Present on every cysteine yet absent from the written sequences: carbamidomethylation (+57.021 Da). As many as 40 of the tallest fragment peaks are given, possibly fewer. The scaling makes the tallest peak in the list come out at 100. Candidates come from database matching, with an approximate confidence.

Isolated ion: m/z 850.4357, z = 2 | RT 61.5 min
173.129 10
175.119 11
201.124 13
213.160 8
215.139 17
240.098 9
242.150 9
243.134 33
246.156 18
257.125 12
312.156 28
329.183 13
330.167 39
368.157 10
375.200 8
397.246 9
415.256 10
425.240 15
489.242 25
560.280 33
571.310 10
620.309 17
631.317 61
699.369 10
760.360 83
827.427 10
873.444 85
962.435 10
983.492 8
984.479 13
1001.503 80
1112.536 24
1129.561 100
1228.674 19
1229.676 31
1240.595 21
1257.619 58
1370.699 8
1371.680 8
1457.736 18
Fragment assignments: 175.119: y1 +R | 246.156: y2 +A | 375.200: y3 +E | 489.242: y4 +N | 560.280: y5 +A | 631.317: y6 +A | 760.360: y7 +E | 873.444: y8 +L | 1001.503: y9 +Q | 1129.561: y10 +Q | 1257.619: y11 +Q | 1370.699: y12 +L | 1457.736: y13 +S | 243.134: b2 +LE | 330.167: b3 +S | 571.310: b5 +LQ | 699.369: b6 +Q | 827.427: b7 +Q | 983.492: y9-H2O | 984.479: y9-NH3 | 1112.536: y10-NH3 | 1240.595: y11-NH3 | 620.309: y11-H2O++ | 312.156: b3-H2O | 425.240: b4-H2O | 215.139: a2 | 173.129: int. SL-CO | 201.124: int. SL | 242.150: int. LQ | 257.125: int. QQ | 329.183: int. SLQ
Possible sequences:
1. LESLQQQLEAANEAR [0.99]
Calculated mass: 1698.8537 Da | Precursor error: +1.9 ppm | Cleavages seen: 13 of 14 | Observed mass: 1698.857 Da | Order taken from the database: L1-E2

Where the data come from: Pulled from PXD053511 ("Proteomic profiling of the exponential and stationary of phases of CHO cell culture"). The material is from Cricetulus griseus. Sample conditions: strain: CHO-K1GS (non-antibody producing); material: cell pellet; medium: CD FortiCHO with 4 mM L-glutamine; treatment: cycloheximide before harvest; dose: 100 µg/ml for 5 min; time: 96 h (exponential phase). Proteolysis was carried out with trypsin. Setup: Orbitrap Eclipse, HCD.